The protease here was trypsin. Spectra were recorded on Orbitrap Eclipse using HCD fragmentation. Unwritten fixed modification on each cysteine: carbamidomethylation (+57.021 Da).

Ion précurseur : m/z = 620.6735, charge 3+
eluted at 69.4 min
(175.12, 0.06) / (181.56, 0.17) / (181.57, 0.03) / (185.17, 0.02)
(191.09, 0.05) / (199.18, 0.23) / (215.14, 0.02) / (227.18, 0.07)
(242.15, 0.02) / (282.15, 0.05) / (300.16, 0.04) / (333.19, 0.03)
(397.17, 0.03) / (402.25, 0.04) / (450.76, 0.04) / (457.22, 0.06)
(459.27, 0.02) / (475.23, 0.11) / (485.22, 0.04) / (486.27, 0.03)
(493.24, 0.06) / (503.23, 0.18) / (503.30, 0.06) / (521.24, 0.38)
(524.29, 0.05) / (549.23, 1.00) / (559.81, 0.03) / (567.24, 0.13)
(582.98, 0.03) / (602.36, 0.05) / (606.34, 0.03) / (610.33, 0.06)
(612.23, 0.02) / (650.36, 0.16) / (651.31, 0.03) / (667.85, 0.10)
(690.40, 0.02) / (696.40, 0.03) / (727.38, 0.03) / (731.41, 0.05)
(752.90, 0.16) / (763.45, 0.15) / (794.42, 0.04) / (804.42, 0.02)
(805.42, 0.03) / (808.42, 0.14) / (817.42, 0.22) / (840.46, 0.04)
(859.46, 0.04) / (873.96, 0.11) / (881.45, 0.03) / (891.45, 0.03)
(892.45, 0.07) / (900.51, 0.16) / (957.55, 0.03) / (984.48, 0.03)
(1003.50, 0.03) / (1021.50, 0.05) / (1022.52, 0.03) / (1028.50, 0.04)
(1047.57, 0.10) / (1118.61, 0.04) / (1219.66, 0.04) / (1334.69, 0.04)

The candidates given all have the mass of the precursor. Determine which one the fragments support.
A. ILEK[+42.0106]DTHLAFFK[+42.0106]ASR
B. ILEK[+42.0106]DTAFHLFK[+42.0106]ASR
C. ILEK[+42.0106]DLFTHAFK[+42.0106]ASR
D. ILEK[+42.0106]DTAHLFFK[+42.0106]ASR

Best fit: B

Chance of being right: 90%
Peaks accounted for: y1 = 175.12; a2 = 199.18; b2 = 227.18; y3 = 333.19; y7^2 = 450.76; internal TAFH = 457.22; y4-17 = 486.27; y4 = 503.30; y8^2 = 524.29; y9^2 = 559.81; y14^3 = 582.98; y10^2 = 610.33; y5 = 650.36; y11^2 = 667.85; y12^2 = 752.90; y6 = 763.45; y13-18^2 = 808.42; y13^2 = 817.42; y14^2 = 873.96; y7 = 900.51; y8 = 1047.57; y9 = 1118.61; y10 = 1219.66; y11 = 1334.69